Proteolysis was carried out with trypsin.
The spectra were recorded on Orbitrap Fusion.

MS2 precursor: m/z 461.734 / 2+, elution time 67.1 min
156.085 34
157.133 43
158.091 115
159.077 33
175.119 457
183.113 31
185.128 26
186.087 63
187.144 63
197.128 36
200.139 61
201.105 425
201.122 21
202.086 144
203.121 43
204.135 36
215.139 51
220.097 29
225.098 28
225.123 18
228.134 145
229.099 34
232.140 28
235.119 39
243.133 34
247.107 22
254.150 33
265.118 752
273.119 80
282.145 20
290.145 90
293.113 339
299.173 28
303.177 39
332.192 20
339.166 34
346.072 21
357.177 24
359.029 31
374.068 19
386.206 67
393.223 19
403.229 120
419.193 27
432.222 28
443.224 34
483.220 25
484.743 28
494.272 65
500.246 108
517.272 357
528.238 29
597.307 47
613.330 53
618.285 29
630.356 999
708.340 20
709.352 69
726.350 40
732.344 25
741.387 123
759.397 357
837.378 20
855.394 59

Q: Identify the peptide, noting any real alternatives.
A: YELNIDR
Match probability: 0.99

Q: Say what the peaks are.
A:
y1-NH3	158.09
y1	175.12
int. LN-CO	200.14
int. EL-CO	215.14
int. EL-H2O	225.12
int. LN	228.13
int. EL	243.13
a2	265.12
y2-NH3	273.12
y2	290.15
b2	293.11
int. ELN-H2O	339.17
int. ELN	357.18
y3-NH3	386.21
y3	403.23
y4-NH3	500.25
y4	517.27
y5-NH3	613.33
y5	630.36
y6-H2O	741.39
y6	759.40